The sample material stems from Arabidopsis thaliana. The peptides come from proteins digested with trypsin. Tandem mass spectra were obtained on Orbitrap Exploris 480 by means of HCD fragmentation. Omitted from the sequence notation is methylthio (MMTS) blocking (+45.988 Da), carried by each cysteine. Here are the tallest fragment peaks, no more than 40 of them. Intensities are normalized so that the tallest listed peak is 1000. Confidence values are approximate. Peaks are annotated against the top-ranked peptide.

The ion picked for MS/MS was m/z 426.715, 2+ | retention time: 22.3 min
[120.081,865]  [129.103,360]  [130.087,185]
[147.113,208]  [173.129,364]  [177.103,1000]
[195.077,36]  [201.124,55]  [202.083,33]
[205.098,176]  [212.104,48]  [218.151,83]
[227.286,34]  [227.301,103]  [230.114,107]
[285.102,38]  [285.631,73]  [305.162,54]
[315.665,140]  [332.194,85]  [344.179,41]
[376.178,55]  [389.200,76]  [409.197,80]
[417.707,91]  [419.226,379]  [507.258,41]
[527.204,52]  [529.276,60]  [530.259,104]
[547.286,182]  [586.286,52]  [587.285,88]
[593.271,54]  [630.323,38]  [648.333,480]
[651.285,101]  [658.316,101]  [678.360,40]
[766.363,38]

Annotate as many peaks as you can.
- 120.081: immonium F
- 129.103: y1-H2O
- 130.087: y1-NH3
- 147.113: y1
- 177.103: a2
- 201.124: y2-NH3
- 202.083: internal-SN
- 205.098: b2
- 212.104: internal-TQ-H2O
- 218.151: y2
- 230.114: internal-TQ
- 315.665: y6-H2O++
- 332.194: y3
- 389.200: y7-H2O++
- 417.707: prec-H2O++
- 419.226: y4
- 529.276: y5-H2O
- 530.259: y5-NH3
- 547.286: y5
- 630.323: y6-H2O
- 648.333: y6

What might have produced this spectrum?
GFTQSNAK
Match confidence: confident, 99%
Not ruled out: n/a

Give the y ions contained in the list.
y1, y2, y3, y4, y5 and y6.

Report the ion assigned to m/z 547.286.
The ion observed at m/z 547.286 is y5. It represents the last 5 residues (QSNAK), charge 1+.

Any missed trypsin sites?
There are none.

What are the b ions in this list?
b2.